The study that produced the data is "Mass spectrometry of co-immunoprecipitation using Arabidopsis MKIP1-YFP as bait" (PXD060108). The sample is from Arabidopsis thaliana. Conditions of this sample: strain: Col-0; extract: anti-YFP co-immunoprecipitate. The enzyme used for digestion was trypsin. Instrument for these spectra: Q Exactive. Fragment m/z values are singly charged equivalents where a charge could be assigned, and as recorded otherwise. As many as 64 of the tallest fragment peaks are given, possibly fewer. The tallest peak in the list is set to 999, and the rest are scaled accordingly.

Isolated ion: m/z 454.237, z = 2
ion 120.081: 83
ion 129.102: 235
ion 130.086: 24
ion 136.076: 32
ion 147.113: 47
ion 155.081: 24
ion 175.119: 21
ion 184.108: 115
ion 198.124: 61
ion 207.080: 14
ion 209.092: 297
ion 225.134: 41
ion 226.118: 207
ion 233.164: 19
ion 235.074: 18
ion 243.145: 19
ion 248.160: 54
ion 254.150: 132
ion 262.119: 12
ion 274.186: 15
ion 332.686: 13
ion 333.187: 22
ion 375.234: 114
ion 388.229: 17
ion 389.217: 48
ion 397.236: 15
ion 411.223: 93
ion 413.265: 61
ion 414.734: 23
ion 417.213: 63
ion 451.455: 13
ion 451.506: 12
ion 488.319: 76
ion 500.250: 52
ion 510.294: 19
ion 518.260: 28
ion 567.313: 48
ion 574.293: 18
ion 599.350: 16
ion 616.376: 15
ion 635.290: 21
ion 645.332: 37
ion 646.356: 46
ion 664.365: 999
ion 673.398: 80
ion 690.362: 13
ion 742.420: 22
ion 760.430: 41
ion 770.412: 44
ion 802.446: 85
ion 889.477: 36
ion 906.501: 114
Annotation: 175.119: y1, 207.080: a2, 235.074: b2, 274.186: y2, 375.234: y3, 488.319: y4, 599.350: y5-NH3, 616.376: y5, 673.398: y6, 742.420: y7-H2O, 760.430: y7
Call: M[+15.9949]SGQITVR - 90%
Molecular formula: C36H66N12O13S
Calculated monoisotopic mass: 906.4593 Da
Bonds covered: 7 of 7
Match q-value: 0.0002
Order not shown by the fragments: none